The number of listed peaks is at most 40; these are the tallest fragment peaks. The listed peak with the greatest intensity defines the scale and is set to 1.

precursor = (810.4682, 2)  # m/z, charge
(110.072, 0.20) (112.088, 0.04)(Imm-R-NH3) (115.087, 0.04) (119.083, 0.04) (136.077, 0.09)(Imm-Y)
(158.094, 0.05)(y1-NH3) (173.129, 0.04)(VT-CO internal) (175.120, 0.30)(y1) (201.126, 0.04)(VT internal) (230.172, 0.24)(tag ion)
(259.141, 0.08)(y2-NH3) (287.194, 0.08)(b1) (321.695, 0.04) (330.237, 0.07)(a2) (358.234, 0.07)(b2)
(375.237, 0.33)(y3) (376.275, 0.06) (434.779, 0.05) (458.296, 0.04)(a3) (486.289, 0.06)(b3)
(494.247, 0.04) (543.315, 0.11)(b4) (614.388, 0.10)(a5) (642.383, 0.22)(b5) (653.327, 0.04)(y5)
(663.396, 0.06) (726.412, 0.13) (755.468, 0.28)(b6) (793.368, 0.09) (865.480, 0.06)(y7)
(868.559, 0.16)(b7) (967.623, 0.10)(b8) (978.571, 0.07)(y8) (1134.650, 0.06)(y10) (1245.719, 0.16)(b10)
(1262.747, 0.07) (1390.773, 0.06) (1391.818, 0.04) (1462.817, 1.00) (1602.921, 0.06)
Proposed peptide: (+229.16)-GAQGVILVYDVTR (high, 99%)
Modifications: a TMT 6/10/11-plex tag on the N-terminus | Elemental formula: C70[13C]4H123N18[15N]O21 | Monoisotopic mass: 1618.9245 Da | Error: -1.7 ppm | Matched intensity: 60% | Protein's organism: Mus musculus

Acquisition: Organism(s): Mus musculus. Proteolysis was carried out with trypsin. Mass spectrometer: LTQ Orbitrap Velos. Multiply charged fragments may be listed at their singly charged m/z, since the data were charge-deconvoluted.